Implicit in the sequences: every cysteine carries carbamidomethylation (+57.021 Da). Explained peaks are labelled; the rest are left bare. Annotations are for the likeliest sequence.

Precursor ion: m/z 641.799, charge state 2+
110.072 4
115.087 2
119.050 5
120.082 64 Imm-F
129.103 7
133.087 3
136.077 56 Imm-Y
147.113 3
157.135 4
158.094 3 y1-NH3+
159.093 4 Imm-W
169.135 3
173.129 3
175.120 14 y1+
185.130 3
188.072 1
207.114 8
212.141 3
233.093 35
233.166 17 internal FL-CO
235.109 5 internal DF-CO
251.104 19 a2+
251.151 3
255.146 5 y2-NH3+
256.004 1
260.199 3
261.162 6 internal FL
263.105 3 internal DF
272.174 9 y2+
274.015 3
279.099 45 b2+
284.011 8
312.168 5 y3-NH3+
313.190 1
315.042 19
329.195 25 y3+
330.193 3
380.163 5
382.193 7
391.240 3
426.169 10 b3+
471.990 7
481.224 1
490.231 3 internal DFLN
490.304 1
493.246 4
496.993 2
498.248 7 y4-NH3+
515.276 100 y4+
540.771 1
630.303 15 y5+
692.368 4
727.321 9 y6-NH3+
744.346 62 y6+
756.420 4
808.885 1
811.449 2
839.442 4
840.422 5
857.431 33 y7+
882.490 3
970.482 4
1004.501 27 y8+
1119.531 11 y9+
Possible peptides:
1. YDFLNDWGPR (prob. 99%)
Cleavages seen: 9 of 9
Organism: Homo sapiens
Residues whose order the peaks leave open: none

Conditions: Species: Homo sapiens. Fragmented by HCD.